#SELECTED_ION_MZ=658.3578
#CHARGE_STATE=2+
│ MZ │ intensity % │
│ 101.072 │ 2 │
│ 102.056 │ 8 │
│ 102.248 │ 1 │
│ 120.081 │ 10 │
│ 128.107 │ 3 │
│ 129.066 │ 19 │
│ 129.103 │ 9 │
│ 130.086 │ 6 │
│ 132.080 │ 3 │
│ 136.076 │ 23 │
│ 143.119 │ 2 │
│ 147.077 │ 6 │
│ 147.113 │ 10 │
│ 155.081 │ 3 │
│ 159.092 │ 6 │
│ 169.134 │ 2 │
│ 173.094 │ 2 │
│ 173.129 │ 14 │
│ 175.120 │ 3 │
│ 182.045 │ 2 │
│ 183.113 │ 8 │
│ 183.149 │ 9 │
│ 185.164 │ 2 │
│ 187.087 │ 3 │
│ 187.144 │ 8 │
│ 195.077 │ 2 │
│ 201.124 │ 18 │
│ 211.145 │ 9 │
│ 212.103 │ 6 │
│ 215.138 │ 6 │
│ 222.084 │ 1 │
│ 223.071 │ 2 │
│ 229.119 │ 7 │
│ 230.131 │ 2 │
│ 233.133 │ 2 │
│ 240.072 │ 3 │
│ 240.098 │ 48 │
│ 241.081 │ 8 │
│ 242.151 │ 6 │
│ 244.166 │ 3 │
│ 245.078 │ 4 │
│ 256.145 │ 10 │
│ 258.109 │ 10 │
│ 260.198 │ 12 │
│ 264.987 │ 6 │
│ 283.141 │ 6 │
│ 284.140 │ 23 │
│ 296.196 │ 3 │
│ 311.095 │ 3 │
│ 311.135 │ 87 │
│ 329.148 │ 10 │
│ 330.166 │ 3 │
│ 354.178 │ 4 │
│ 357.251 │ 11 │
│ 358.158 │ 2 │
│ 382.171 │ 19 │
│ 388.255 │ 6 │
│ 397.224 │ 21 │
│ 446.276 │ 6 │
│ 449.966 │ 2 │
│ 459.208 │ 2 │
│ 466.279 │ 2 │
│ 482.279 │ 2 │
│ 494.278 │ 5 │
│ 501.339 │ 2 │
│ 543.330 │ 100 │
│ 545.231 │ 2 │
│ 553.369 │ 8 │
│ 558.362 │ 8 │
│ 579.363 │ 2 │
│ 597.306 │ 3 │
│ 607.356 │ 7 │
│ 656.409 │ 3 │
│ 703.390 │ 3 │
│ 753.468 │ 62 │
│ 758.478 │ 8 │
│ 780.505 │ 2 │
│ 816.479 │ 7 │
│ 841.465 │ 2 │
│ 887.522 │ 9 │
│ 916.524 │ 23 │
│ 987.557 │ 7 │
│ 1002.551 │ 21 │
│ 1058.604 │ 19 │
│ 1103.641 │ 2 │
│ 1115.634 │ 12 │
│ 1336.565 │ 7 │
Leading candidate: EQAAYPLPWLK (firm, 99%)
Modifications: none
Molecular formula: C64H94N14O16
Monoisotopic mass: 1314.6972 Da
Mass error: +2.9 ppm
Matched intensity: 65%
Bond coverage: 9 of 10
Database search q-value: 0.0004
Residues the ladder does not order: E1-Q2
Fragment matches:
147.113 → y1
260.198 → y2
446.276 → y3
543.330 → y4
656.409 → y5
753.468 → y6
916.524 → y7
987.557 → y8
1058.604 → y9
258.109 → b2
329.148 → b3
129.103 → y1-H2O
130.086 → y1-NH3
240.098 → b2-H2O
241.081 → b2-NH3
311.135 → b3-H2O
382.171 → b4-H2O
545.231 → b5-H2O
102.056 → a1
183.149 → internal PL-CO
211.145 → internal PL
256.145 → internal PW-CO
284.140 → internal PW
397.224 → internal LPW
494.278 → internal PLPW
101.072 → imm Q
136.076 → imm Y
159.092 → imm W

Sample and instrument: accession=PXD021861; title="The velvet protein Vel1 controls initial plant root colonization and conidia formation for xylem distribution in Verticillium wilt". This one is from Verticillium dahliae JR2. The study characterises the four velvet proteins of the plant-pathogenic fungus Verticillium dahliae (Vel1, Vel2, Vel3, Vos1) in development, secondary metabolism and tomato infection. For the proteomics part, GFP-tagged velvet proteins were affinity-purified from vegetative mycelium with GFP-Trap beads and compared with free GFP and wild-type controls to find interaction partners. Sample conditions: strain: JR2; material: mycelium; medium: potato dextrose medium; time: 72 h growth; extract: GFP-Trap affinity pull-down. The sample was digested using trypsin. The instrument was Q Exactive HF. Charge deconvolution was applied to those fragments whose charge was readable.